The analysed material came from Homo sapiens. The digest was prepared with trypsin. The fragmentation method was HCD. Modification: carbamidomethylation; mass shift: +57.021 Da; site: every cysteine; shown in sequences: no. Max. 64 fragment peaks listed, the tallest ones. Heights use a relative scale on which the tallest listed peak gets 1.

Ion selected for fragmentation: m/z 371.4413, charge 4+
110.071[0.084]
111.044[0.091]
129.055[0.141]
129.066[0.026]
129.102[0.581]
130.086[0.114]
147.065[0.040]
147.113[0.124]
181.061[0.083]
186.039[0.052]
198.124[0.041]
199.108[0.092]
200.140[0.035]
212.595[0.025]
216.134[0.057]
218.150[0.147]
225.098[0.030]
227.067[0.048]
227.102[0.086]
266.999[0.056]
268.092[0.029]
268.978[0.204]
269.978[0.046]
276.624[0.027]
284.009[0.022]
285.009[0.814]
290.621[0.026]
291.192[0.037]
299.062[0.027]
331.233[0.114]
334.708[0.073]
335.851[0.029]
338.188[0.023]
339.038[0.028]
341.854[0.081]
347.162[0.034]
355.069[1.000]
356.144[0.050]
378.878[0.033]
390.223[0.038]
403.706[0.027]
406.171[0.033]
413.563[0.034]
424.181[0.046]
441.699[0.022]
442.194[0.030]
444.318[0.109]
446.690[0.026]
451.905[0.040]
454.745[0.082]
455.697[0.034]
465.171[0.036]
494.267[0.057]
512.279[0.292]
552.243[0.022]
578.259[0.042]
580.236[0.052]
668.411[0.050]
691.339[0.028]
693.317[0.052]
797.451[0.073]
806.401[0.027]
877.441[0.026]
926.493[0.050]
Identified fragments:
129.102  y1-H2O
512.279  y9^2
218.150  y2
147.113  y1
130.086  y1-NH3
331.233  y3
444.318  y4
110.071  immonium H
454.745  y8-H2O^2
341.854  y9^3
797.451  y7
334.708  y6^2
580.236  int. PEESH
693.317  int. PEESHL
356.144  int. PEE
668.411  y6
926.493  y8
227.067  b2-H2O
451.905  y12^3
390.223  y7-H2O^2
291.192  y5^2
200.140  y2-H2O
413.563  y11^3
442.194  b4-H2O
Best candidate: EN[Deamidated]SKPEESHLLAK (very strong)
PTMs: deamidation on N2
Chemical formula: C63H103N17O24
Theoretical neutral mass: 1481.7362 Da
Error: -0.1 ppm
Intensity explained: 40%
Organism: Homo sapiens
Neutral mass: 1481.736 Da
Order not shown by the fragments: S3-K4